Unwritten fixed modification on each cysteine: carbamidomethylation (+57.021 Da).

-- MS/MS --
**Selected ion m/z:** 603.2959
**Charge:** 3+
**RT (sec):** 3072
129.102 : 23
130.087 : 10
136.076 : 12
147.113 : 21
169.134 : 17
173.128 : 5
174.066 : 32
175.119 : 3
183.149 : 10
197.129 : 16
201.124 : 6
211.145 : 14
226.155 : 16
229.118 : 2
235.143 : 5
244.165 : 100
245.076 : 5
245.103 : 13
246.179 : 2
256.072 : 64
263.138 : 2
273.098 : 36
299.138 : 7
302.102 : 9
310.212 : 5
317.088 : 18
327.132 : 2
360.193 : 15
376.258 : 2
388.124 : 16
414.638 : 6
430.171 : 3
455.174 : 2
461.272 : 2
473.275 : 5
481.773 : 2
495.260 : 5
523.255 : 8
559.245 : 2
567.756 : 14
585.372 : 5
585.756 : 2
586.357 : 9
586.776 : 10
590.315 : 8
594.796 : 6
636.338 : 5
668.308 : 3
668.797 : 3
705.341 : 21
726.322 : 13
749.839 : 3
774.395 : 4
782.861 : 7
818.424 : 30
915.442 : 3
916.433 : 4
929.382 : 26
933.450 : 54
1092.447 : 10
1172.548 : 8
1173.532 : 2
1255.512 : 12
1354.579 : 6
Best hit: LPVYYPSQEEKDDPK
Probability correct: 90%
Modified residues: none | Mass error: -1.0 ppm | Matched intensity: 35% | Cleavages seen: 6 of 14 | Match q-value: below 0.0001
Peak identities: 129.102 [y1-H2O+], 130.087 [y1-NH3+], 136.076 [Y immonium], 147.113 [y1+], 183.149 [a2+], 211.145 [b2+], 226.155 [y2-H2O+], 244.165 [y2+], 310.212 [b3+], 360.193 [internal PVY], 473.275 [b4+], 523.255 [internal PVYY], 586.776 [y10++], 636.338 [b5+], 668.308 [y11++], 749.839 [y12++], 782.861 [b13++], 1172.548 [y10+]

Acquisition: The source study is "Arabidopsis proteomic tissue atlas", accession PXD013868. Species of origin: Arabidopsis thaliana. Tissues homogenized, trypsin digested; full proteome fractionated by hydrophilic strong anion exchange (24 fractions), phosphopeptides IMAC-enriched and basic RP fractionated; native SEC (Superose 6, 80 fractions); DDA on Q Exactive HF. Recorded for this sample: strain: Columbia-0; genotype: wild type. The peptides result from digestion with trypsin. Tandem mass spectra were obtained on Q Exactive HF by means of HCD fragmentation.